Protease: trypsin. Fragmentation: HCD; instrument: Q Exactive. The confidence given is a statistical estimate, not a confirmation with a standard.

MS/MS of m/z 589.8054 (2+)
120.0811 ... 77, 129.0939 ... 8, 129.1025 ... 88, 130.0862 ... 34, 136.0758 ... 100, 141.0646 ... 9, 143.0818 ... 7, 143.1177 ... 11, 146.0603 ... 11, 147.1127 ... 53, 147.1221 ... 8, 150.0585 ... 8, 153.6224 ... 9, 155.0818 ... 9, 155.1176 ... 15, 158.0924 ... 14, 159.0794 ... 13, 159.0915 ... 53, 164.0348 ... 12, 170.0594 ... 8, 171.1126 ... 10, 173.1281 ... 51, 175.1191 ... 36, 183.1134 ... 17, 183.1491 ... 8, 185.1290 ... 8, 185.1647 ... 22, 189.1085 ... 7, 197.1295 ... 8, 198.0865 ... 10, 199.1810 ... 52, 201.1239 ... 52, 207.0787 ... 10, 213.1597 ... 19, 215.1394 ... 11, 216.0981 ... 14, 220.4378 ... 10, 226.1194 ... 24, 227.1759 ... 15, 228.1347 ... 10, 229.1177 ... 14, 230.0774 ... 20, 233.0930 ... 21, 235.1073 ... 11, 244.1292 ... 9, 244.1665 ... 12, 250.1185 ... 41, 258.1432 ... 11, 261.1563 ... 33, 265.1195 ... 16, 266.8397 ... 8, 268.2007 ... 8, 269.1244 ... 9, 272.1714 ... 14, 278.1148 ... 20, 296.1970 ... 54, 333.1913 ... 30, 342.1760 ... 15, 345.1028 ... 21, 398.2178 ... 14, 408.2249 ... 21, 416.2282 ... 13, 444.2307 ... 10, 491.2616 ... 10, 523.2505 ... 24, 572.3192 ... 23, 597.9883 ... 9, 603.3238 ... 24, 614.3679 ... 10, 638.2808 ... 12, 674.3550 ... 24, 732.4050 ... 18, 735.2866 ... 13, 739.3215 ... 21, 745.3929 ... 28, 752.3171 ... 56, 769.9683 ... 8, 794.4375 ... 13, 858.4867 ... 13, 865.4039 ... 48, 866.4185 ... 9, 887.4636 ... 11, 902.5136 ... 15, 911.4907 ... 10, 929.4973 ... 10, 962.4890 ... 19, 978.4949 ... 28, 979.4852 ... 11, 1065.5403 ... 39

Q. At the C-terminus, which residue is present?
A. Lysine (K).

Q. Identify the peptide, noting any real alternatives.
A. {"LSLLNDDFNK": "99%"}

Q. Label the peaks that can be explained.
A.
120.0811,immonium F
129.1025,y1-18
130.0862,y1-17
147.1127,y1
173.1281,a2
183.1134,b2-18
201.1239,b2
244.1292,y2-17
261.1563,y2
296.1970,b3-18
345.1028,int NDD
408.2249,y3
523.2505,y4
638.2808,y5
735.2866,y6-17
752.3171,y6
865.4039,y7
978.4949,y8
1065.5403,y9